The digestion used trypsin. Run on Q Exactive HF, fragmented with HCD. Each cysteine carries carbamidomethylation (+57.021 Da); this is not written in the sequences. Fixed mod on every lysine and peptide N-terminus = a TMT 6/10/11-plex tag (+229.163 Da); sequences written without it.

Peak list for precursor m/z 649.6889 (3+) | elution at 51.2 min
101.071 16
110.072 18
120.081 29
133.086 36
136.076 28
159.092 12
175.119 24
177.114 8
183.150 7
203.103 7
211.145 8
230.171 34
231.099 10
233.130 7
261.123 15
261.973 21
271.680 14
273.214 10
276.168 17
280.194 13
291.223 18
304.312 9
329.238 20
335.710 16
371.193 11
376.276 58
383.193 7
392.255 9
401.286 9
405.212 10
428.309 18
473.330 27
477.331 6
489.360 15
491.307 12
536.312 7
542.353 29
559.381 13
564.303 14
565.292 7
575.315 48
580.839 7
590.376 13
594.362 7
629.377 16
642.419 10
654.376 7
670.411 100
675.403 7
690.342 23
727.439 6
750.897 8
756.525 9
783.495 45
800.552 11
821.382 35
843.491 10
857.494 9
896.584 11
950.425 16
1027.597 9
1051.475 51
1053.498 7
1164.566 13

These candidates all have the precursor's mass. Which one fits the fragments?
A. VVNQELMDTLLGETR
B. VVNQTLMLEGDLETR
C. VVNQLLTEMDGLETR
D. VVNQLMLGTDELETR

C = VVNQLLTEMDGLETR. Matched b and y ions stand at 8 for A, 8 for B, 15 for C and 10 for D.

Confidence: secure, 99%
Explained peaks: y1 175.119; y2 276.168; y3 405.212; y5 575.315; y6 690.342; y7 821.382; y8 950.425; y9 1051.475; y10 1164.566; b1 329.238; b2 428.309; b3 542.353; b4 670.411; b5 783.495; b6 896.584; a4 642.419; internal TE-CO 203.103; internal TE 231.099; imm. Q 101.071; whole tag 230.171